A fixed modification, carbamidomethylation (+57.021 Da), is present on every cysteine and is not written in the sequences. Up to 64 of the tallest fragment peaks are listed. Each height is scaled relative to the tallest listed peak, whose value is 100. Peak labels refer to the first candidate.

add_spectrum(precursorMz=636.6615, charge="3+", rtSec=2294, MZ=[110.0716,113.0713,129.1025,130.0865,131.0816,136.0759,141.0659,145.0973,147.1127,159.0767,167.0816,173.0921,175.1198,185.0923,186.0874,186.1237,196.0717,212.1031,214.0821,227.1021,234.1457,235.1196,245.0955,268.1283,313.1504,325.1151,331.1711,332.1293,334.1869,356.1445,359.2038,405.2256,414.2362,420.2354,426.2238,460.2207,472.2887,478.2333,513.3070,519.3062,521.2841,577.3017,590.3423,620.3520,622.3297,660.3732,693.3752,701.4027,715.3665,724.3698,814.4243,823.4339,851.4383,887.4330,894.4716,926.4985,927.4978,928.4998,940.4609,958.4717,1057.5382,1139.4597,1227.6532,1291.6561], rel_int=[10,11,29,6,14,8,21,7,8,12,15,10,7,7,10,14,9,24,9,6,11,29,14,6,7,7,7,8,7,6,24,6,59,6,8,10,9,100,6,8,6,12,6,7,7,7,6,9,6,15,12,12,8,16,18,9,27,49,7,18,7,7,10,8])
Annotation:
110.0716: H immonium
129.1025: y1-H2O
130.0865: y1-NH3
131.0816: a2
136.0759: Y immonium
141.0659: b2-H2O
147.1127: y1
159.0767: b2
212.1031: b3-H2O
234.1457: y2
313.1504: b4-H2O
332.1293: int(PM[+15.9949]S)
334.1869: int(PHV)
405.2256: int(PHVA)
414.2362: y4-CH4SO
420.2354: int(GKPH)
426.2238: b9++
460.2207: y4-H2O
478.2333: y4
513.3070: y5-CH4SO
577.3017: y5
660.3732: y6-CH4SO
724.3698: y6
823.4339: y7-CH4SO
851.4383: b9
887.4330: y7
894.4716: y8-CH4SO
940.4609: y8-H2O
958.4717: y8
1057.5382: y9
1227.6532: y11-CH4SO
1291.6561: y11
Best hit: GTATTGKPHVAYFVPM[+15.9949]SK
Estimated confidence: 99%
Chemical formula: C86H134N22O25S
Intensity explained: 58%
From protein: Tyrosine--tRNA ligase, cytoplasmic (YARS1, P54577)
Residues: 41-58
Neutral mass: 1906.963 Da

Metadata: Species of origin: Homo sapiens. Precursors were fragmented using HCD.